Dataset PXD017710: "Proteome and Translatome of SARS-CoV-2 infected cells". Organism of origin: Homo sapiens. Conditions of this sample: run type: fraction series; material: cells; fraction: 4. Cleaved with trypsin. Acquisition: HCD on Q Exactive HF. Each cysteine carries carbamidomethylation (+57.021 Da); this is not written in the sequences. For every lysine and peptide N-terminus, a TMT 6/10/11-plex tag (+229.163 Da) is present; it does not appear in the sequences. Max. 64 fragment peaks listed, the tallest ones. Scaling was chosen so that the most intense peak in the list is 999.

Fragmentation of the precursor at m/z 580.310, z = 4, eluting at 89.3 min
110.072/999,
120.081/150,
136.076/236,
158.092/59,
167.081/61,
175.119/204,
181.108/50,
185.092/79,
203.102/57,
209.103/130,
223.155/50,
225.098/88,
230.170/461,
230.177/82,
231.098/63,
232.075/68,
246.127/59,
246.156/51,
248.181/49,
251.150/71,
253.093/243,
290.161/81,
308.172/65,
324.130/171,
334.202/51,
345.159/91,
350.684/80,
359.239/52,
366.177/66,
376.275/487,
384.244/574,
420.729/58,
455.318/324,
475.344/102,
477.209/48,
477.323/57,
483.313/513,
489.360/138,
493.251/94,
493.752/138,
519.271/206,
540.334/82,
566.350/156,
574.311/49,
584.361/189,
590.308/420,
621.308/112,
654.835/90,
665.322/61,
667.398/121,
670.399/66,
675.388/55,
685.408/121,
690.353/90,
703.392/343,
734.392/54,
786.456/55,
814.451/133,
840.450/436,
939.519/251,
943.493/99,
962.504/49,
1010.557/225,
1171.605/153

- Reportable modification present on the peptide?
  Negative.

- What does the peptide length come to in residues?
  19 residues long.

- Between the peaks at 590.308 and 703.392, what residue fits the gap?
  For a gap of 113.084, the match is leucine or isoleucine (L/I), with residue mass 113.084.

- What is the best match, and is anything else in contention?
  PGVTTEEIDHAVHLACIAR
Assignment confidence: 0.99

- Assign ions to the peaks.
  110.072 = H immonium, 384.244 = b2, 483.313 = b3, 230.170 = cleaved tag, 840.450 = y7, 590.308 = y5, 703.392 = y6, 455.318 = a3, 939.519 = y8, 253.093 = int(DH), 1010.557 = y9, 519.271 = y4, 175.119 = y1, 584.361 = b4, 324.130 = int(DHA), 566.350 = b4-H2O, 1171.605 = b9, 814.451 = b6, 209.103 = int(HA), 685.408 = b5, 667.398 = b5-H2O, 943.493 = b7, 345.159 = int(LAC), 654.835 = b10^2, 690.353 = b11^2, 225.098 = int(DH-CO), 185.092 = int(TT-H2O), 251.150 = int(HL), 232.075 = int(AC), 366.177 = int(IDH), 308.172 = int(HAV), 231.098 = int(TE), 158.092 = y1-NH3, 420.729 = y7^2, 203.102 = int(TT), 786.456 = a6, 359.239 = y3, 246.156 = y2, 181.108 = int(HA-CO), 223.155 = int(HL-CO), 574.311 = y10^2

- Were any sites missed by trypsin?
  None present.

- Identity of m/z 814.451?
  The peak at m/z 814.451 belongs to b6, i.e. the first 6 residues (PGVTTE), charge 1+.

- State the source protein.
  Methionine aminopeptidase 1 (METAP1, P53582), residues 159 to 177.

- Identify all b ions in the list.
  b2, b3, b4, b5, b6, b7, b9, b10 and b11.